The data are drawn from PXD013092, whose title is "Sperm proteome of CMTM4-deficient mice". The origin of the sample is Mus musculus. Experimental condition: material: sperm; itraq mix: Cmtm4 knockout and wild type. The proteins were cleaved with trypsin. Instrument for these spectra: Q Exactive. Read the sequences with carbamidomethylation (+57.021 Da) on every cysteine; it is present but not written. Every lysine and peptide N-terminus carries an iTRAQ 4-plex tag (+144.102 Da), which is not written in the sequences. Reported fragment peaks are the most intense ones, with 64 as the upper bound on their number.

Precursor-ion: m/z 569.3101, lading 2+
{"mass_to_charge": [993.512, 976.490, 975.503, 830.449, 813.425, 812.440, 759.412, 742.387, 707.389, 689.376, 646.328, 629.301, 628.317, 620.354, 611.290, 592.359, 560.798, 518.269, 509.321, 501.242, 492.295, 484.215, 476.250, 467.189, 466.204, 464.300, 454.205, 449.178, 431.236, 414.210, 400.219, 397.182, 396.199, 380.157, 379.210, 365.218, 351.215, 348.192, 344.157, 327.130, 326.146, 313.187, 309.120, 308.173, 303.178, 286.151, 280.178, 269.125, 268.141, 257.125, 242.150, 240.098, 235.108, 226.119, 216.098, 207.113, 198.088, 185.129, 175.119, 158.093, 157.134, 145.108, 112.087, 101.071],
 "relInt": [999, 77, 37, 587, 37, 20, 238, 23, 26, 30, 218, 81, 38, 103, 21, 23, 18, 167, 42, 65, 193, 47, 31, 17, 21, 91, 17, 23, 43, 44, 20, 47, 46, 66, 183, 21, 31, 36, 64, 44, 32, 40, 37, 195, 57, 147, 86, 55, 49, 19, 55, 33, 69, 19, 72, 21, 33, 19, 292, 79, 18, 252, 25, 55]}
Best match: YALQSQQR
Estimated confidence: very high, 99%
Modified residues: only the fixed ones | Precursor mass error: -0.3 ppm | Intensity explained: 67% | Backbone bonds with an ion: 7 of 7 | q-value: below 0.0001 | Observed mass: 1136.606 Da | Stretches of unproven order: none
Interpreted peaks: 101.071 -> Q immonium | 112.087 -> R-NH3 immonium | 145.108 -> intact tag | 157.134 -> internal AL-CO | 158.093 -> y(1)-NH3 | 175.119 -> y(1) | 185.129 -> internal AL | 198.088 -> internal QS-H2O | 216.098 -> internal QS | 242.150 -> internal LQ | 257.125 -> internal QQ | 280.178 -> a(1) | 286.151 -> y(2)-NH3 | 303.178 -> y(2) | 308.173 -> b(1) | 313.187 -> internal ALQ | 326.146 -> internal QSQ-H2O | 344.157 -> internal QSQ | 351.215 -> a(2) | 379.210 -> b(2) | 400.219 -> internal ALQS | 414.210 -> y(3)-NH3 | 431.236 -> y(3) | 464.300 -> a(3) | 492.295 -> b(3) | 501.242 -> y(4)-NH3 | 518.269 -> y(4) | 560.798 -> precursor-NH3++ | 592.359 -> a(4) | 620.354 -> b(4) | 628.317 -> y(5)-H2O | 629.301 -> y(5)-NH3 | 646.328 -> y(5) | 689.376 -> b(5)-H2O | 707.389 -> b(5) | 742.387 -> y(6)-NH3 | 759.412 -> y(6) | 812.440 -> y(7)-H2O | 813.425 -> y(7)-NH3 | 830.449 -> y(7)